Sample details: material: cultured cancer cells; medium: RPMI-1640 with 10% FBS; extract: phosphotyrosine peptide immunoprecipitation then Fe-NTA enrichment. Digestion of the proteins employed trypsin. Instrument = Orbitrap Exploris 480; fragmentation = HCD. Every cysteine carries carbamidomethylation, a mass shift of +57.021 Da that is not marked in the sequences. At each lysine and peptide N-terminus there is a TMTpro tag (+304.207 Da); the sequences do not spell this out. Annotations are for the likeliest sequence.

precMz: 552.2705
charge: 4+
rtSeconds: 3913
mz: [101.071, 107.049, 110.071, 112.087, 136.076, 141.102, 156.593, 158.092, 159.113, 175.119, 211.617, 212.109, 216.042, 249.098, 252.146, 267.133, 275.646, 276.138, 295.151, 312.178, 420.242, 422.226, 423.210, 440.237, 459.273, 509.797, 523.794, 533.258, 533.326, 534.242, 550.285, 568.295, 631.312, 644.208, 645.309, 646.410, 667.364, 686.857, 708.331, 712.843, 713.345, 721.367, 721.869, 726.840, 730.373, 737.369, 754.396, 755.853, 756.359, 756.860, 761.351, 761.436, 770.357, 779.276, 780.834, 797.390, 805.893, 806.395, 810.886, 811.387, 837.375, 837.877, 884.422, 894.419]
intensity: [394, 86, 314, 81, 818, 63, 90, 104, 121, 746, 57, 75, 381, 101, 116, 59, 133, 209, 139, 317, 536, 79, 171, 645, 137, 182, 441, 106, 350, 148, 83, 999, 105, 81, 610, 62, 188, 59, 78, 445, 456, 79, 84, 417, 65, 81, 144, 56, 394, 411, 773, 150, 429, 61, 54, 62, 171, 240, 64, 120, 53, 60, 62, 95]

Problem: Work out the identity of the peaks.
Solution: 568.295 is y4, 136.076 is Imm-Y, 761.351 is b9-H2O++, 175.119 is y1, 440.237 is y3, 645.309 is b7++, 420.242 is b1, 523.794 is b6++, 770.357 is b9++, 726.840 is b8++, 101.071 is Imm-Q, 216.042 is Imm-Y(ph), 533.326 is b2, 312.178 is y2, 110.071 is Imm-H, 276.138 is y4-NH3++, 667.364 is y5, 423.210 is y3-NH3, 761.436 is b4, 754.396 is y6, 295.151 is y2-NH3, 459.273 is b5++, 811.387 is b10-H2O++ 13C, 158.092 is y1-NH3, 156.593 is y2++, 550.285 is y4-H2O, 737.369 is y6-NH3, 644.208 is internal-DREY[Phospho], 112.087 is Imm-R-NH3, 422.226 is y3-H2O, 212.109 is y3-NH3++, 810.886 is b10-H2O++, 646.410 is b3, 837.877 is y12++ 13C, 780.834 is y11++, 837.375 is y12++

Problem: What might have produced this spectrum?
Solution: DILDREY[Phospho]YSVQQHR
Match confidence: 90%
Also possible: DILDREYY[Phospho]SVQQHR (prob. 5%)
The site of the modification is ambiguous.